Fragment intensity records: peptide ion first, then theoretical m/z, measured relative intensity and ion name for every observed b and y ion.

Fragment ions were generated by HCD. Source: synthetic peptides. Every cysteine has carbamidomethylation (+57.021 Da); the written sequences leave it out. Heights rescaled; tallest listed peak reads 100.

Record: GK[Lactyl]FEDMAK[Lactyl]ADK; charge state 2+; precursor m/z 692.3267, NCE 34
- 147.113 <11> = y1
- 258.145 <88> = b2
- 262.140 <12> = y2
- 333.177 <27> = y3
- 405.213 <15> = b3
- 533.293 <30> = y4
- 534.256 <1> = b4
- 604.330 <20> = y5
- 735.371 <25> = y6
- 780.323 <1> = b6
- 850.398 <41> = y7
- 979.440 <48> = y8
- 1126.509 <100> = y9

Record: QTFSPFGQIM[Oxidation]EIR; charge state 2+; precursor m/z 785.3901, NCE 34
- 175.119 <39> = y1
- 230.114 <27> = b2
- 288.203 <30> = y2
- 377.182 <10> = b3
- 417.246 <8> = y3
- 464.214 <7> = b4
- 553.787 <36> = y9(2+)
- 564.281 <12> = y4
- 597.303 <9> = y10(2+)
- 677.365 <17> = y5
- 765.357 <3> = b7
- 805.424 <7> = y6
- 862.445 <49> = y7
- 1009.514 <32> = y8
- 1106.566 <100> = y9
- 1193.598 <36> = y10
- 1282.577 <3> = b11
- 1340.667 <23> = y11
- 1441.714 <5> = y12

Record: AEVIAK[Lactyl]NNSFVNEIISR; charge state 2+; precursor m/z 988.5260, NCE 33
- 175.119 <25> = y1
- 201.087 <65> = b2
- 262.151 <25> = y2
- 300.155 <77> = b3
- 375.235 <28> = y3
- 413.239 <17> = b4
- 484.277 <9> = b5
- 488.319 <19> = y4
- 617.362 <7> = y5
- 684.393 <4> = b6
- 731.405 <30> = y6
- 830.473 <27> = y7
- 912.479 <4> = b8
- 977.541 <30> = y8
- 1064.573 <35> = y9
- 1178.616 <42> = y10
- 1292.659 <100> = y11
- 1492.775 <63> = y12
- 1563.812 <74> = y13
- 1676.897 <12> = y14

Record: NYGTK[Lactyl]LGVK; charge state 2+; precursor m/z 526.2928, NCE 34
- 147.113 <18> = y1
- 246.181 <4> = y2
- 278.114 <10> = b2
- 303.203 <23> = y3
- 335.135 <3> = b3
- 416.287 <19> = y4
- 469.271 <4> = y8(2+)
- 616.403 <12> = y5
- 717.451 <15> = y6
- 774.472 <100> = y7
- 937.535 <5> = y8

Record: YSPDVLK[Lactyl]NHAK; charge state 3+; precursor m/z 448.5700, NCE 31
- 147.113 <63> = y1
- 218.150 <15> = y2
- 251.103 <48> = b2
- 335.188 <8> = y5(2+)
- 355.209 <3> = y3
- 391.730 <19> = y6(2+)
- 441.264 <12> = y7(2+)
- 469.252 <30> = y4
- 498.777 <5> = y8(2+)
- 547.304 <100> = y9(2+)
- 590.820 <9> = y10(2+)
- 599.299 <9> = b10(2+)
- 669.368 <42> = y5
- 782.452 <32> = y6
- 881.520 <14> = y7
- 996.547 <26> = y8

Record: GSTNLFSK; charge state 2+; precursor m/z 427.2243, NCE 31
- 145.061 <44> = b2
- 147.113 <58> = y1
- 234.145 <62> = y2
- 304.674 <2> = y5(2+)
- 381.213 <100> = y3
- 398.714 <4> = y7(2+)
- 473.235 <8> = b5
- 494.297 <48> = y4
- 608.340 <63> = y5
- 620.304 <6> = b6
- 709.388 <53> = y6

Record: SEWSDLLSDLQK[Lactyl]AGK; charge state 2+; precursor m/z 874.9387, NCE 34
- 147.113 <54> = y1
- 204.134 <36> = y2
- 217.082 <34> = b2
- 275.171 <28> = y3
- 475.287 <39> = y4
- 603.346 <15> = y5
- 716.430 <25> = y6
- 831.457 <17> = y7
- 918.489 <100> = y8
- 1031.573 <63> = y9
- 1144.657 <16> = y10
- 1259.684 <18> = y11
- 1346.716 <36> = y12

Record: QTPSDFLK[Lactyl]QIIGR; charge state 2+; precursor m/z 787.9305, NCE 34
- 175.119 <20> = y1
- 230.114 <18> = b2
- 232.140 <32> = y2
- 345.224 <22> = y3
- 458.309 <14> = y4
- 586.367 <31> = y5
- 673.377 <20> = y11(2+)
- 786.483 <47> = y6
- 899.567 <33> = y7
- 989.494 <3> = b8
- 1046.636 <39> = y8
- 1161.663 <25> = y9
- 1248.695 <29> = y10
- 1345.747 <100> = y11

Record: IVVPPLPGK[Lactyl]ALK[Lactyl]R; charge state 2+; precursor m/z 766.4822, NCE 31
- 175.119 <6> = y1
- 213.160 <25> = b2
- 312.228 <3> = b3
- 375.235 <1> = y2
- 409.281 <1> = b4
- 457.277 <8> = y7(2+)
- 488.319 <1> = y3
- 513.819 <1> = y8(2+)
- 559.356 <1> = y4
- 562.345 <4> = y9(2+)
- 610.872 <100> = y10(2+)
- 619.418 <1> = b6
- 660.406 <2> = y11(2+)
- 816.494 <1> = y6
- 913.547 <21> = y7
- 1026.631 <5> = y8
- 1123.683 <11> = y9
- 1220.736 <20> = y10
- 1319.805 <1> = y11